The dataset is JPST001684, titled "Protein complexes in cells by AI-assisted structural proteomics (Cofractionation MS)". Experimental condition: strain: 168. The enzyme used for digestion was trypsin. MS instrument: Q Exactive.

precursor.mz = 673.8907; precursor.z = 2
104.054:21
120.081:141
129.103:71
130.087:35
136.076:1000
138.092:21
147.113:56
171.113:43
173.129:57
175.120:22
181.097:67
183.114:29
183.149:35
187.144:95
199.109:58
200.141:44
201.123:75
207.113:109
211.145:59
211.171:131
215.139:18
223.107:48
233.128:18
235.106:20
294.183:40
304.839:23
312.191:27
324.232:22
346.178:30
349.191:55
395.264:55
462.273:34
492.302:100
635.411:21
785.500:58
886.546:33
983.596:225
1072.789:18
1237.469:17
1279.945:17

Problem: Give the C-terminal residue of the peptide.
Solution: That is lysine (K).

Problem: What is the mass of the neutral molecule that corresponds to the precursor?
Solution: Take the m/z, subtract 1.00728, multiply what remains by 2, and you get 1345.767 Da.

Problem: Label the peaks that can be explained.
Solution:
y1	147.113
y3	349.191
y4	462.273
y7	785.500
y8	886.546
y9	983.596
y9^2	492.302
b2	201.123
y1-H2O	129.103
y1-NH3	130.087
b2-H2O	183.114
b3-H2O	346.178
a2	173.129
int PT-CO	171.113
int PT-H2O	181.097
int LP-CO	183.149
int TL-CO	187.144
int PT	199.109
int LP	211.145
int TL	215.139
int PTL-H2O	294.183
int PTL	312.191
int PLIA	395.264
int PTLPLI	635.411
Imm-M	104.054
Imm-Y	136.076

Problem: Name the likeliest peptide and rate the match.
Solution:
* ISYPTLPLIAMK (0.99)

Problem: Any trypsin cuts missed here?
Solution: It has none.

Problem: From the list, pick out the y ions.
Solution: y1, y3, y4, y7, y8 and y9.